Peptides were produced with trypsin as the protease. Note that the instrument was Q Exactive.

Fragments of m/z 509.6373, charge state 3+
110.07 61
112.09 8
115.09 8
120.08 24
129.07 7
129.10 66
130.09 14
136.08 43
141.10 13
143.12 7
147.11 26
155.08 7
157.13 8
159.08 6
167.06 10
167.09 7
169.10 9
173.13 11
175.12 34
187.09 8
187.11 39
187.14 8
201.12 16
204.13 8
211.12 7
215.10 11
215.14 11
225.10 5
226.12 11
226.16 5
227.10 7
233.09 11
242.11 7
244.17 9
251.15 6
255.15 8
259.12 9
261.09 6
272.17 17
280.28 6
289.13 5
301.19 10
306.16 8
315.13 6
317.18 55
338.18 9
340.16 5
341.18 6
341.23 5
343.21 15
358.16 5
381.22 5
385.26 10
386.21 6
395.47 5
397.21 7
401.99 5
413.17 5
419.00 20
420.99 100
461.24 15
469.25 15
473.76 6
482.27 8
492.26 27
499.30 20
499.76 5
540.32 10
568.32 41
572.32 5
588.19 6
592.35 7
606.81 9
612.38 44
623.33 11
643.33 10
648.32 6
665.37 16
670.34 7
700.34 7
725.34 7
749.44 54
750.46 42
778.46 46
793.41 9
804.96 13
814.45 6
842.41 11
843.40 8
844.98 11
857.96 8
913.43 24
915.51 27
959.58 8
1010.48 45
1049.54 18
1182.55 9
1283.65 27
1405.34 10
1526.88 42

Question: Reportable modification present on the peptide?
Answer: No, nothing to report.

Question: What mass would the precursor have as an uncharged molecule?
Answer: 1525.890 Da = 3 × (m/z − 1.00728).

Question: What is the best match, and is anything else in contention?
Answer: ARPGSVPLHLNPLR
Assignment confidence: confident, 98%

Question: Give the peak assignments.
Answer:
  110.07 H immonium
  112.09 R-NH3 immonium
  175.12 y1
  211.12 b2-NH3
  242.11 internal PGS
  381.22 b8-NH3++
  385.26 y3
  469.25 b5
  482.27 y4-NH3
  499.30 y4
  540.32 a6
  568.32 b6
  612.38 y5
  665.37 b7
  749.44 y6
  750.46 a8
  778.46 b8
  915.51 b9
  959.58 y8